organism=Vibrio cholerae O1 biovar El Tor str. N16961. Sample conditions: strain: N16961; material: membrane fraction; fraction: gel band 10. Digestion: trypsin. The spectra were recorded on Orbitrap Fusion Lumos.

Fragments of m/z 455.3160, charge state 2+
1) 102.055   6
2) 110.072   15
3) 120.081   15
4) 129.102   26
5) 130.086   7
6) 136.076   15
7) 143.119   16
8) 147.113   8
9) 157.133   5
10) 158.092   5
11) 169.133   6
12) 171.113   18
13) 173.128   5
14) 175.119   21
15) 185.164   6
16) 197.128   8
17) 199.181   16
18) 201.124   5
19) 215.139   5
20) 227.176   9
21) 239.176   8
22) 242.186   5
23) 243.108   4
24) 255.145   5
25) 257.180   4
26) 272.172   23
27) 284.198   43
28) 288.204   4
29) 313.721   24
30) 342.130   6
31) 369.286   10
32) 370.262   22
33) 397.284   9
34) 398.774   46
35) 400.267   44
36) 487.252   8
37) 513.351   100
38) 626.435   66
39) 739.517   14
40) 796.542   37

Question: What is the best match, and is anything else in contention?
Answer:
* LGLLLKPR [0.99]

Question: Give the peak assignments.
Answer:
a2	143.119
y1-NH3	158.092
b2	171.113
y1	175.119
internal-LL-CO	199.181
internal-LL	227.176
internal-LK	242.186
y2-NH3	255.145
y4 2+	257.180
y2	272.172
b3	284.198
y5 2+	313.721
a4	369.286
y6 2+	370.262
b4	397.284
y7 2+	398.774
y3	400.267
y4	513.351
y5	626.435
y6	739.517
y7	796.542

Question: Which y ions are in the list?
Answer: y1, y2, y3, y4, y5, y6 and y7.

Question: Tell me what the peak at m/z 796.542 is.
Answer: The ion y7 accounts for m/z 796.542: the last 7 residues (GLLLKPR), charge 1+.

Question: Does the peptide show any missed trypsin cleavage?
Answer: No site was missed.

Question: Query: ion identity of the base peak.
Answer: The annotation at m/z 513.351 is y4, which stands for the last 4 residues (LKPR), charge 1+.